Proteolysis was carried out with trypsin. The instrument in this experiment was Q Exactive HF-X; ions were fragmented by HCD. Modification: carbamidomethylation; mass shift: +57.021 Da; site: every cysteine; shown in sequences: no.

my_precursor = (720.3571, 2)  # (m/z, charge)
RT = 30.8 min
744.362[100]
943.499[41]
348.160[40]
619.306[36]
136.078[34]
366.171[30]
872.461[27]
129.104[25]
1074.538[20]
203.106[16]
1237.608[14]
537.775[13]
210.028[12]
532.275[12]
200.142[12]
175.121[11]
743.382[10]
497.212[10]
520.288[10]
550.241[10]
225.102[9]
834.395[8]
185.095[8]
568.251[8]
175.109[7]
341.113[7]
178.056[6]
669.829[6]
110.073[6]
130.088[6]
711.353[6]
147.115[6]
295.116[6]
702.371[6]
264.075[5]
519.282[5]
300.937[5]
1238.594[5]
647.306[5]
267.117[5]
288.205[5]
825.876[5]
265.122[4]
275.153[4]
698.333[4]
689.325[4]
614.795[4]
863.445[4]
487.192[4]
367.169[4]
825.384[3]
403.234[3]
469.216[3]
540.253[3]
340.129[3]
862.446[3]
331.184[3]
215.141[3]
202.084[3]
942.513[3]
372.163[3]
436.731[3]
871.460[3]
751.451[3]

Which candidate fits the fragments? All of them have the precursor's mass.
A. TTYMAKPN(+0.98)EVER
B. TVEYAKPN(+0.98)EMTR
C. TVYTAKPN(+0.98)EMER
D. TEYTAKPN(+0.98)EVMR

A (TTYMAKPN(+0.98)EVER). Matched b and y ion counts: 17 for A, 2 for B, 2 for C and 2 for D.

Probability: 0.99
Annotation: 175.121 is y1; 403.234 is y3; 532.275 is y4; 647.306 is y5; 744.362 is y6; 872.461 is y7; 436.731 is y7²⁺; 943.499 is y8; 1074.538 is y9; 537.775 is y9²⁺; 1237.608 is y10; 619.306 is y10²⁺; 669.829 is y11²⁺; 203.106 is b2; 366.171 is b3; 497.212 is b4; 568.251 is b5; 185.095 is b2-H2O; 348.160 is b3-H2O; 550.241 is b5-H2O; 175.109 is a2; 469.216 is a4; 540.253 is a5; 711.353 is p-H2O²⁺; 200.142 is int(AK); 265.122 is int(TY); 267.117 is int(YM-CO); 295.116 is int(YM); 331.184 is int(MAK); 136.078 is imm Y